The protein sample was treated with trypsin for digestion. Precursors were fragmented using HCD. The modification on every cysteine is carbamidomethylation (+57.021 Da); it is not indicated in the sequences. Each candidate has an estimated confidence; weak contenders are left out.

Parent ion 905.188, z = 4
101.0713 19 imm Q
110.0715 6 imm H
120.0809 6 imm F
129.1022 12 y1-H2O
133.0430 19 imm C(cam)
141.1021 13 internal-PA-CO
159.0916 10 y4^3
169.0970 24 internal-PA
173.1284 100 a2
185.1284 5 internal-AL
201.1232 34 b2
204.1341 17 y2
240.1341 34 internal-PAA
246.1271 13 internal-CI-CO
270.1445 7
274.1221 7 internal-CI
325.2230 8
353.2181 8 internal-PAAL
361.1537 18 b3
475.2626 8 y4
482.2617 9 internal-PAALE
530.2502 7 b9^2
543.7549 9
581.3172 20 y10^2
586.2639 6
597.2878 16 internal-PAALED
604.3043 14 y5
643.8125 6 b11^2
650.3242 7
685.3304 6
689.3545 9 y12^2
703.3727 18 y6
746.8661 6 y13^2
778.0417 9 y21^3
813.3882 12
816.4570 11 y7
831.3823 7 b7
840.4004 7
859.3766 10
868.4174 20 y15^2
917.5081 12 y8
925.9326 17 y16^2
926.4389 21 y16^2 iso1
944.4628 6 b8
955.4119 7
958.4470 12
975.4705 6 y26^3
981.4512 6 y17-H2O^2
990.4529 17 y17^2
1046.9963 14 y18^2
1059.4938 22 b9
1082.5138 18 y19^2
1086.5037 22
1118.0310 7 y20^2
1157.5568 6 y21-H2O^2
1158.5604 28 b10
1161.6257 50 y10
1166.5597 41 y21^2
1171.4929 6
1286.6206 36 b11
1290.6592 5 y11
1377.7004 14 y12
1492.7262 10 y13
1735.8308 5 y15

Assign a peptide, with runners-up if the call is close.
TVCIYGHLDVQPAALEDGWDSEPFTLVERDGK 99%

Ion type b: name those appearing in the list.
b2, b3, b7, b8, b9, b10 and b11.